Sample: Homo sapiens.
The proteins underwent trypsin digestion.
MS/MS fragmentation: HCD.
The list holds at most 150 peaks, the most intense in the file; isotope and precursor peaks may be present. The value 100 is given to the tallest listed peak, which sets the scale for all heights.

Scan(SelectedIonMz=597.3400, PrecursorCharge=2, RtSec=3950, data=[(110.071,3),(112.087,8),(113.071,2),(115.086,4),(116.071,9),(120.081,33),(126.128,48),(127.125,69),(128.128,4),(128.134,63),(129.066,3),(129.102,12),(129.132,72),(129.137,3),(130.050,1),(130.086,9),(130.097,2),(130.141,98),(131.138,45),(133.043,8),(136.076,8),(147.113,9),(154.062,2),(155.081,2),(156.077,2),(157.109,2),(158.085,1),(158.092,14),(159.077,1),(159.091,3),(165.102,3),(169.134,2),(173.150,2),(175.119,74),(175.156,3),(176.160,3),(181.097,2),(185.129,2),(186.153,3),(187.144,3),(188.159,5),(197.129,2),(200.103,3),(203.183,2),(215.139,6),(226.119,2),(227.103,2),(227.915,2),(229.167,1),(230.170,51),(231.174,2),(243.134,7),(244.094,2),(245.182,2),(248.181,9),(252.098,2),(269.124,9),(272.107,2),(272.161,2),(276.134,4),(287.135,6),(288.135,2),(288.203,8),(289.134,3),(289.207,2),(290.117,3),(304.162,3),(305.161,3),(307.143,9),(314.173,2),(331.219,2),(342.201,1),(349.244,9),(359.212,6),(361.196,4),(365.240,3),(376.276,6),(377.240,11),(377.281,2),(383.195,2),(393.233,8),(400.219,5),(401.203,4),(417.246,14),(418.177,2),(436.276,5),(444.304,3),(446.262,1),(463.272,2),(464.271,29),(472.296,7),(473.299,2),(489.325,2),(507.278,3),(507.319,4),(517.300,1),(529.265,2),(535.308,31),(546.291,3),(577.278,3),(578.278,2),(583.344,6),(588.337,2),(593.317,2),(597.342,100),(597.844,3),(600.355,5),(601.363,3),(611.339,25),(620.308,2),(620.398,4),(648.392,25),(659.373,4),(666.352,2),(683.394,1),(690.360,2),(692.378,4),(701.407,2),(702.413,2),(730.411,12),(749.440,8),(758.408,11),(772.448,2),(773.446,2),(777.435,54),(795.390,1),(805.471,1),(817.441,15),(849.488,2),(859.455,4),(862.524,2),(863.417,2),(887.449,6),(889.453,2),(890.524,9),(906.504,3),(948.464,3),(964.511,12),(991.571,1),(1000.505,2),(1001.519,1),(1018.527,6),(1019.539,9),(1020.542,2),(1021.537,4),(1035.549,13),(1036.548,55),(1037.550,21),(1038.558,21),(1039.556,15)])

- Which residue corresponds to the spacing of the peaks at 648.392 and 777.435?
  They sit 129.043 apart, and that matches glutamate (E) (residue mass 129.043).

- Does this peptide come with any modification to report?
  Yes, list a TMT 6/10/11-plex tag on the N-terminus.

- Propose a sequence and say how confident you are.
  1. [TMT6plex]-FSALELER: confident, 99%

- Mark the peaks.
  imm. R-17 at 112.09 | imm. F at 120.08 | reporter ion at 126.13 | reporter ion at 127.13 | reporter ion at 128.13 | reporter ion at 128.13 | reporter ion at 129.13 | reporter ion at 129.14 | reporter ion at 130.14 | reporter ion at 131.14 | y1-18 at 157.11 | y1-17 at 158.09 | int SA at 159.08 | y1 at 175.12 | int AL at 185.13 | int LE-28 at 215.14 | intact tag at 230.17 | intact tag isotope at 231.17 | int LE at 243.13 | int SAL at 272.16 | y2-17 at 287.14 | y2-17 isotope at 288.14 | y2 at 304.16 | int ALE at 314.17 | a1 at 349.24 | b1 at 377.24 | y3-17 at 400.22 | int SALE at 401.20 | y3 at 417.25 | a2 at 436.28 | b2-18 at 446.26 | b2 at 464.27 | a3 at 507.32 | b3-18 at 517.30 | y4-17 at 529.27 | b3 at 535.31 | y4 at 546.29 | prec-18^2+ at 588.34 | prec^2+ at 597.34 | prec^2+ isotope at 597.84 | a4 at 620.40 | b4 at 648.39 | y5 at 659.37 | y6 at 730.41 | a5 at 749.44 | b5 at 777.44 | y7 at 817.44 | a6 at 862.52 | b6 at 890.52

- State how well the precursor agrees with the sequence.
  The mass error is 0.0 ppm, as the calculated m/z is 597.3400.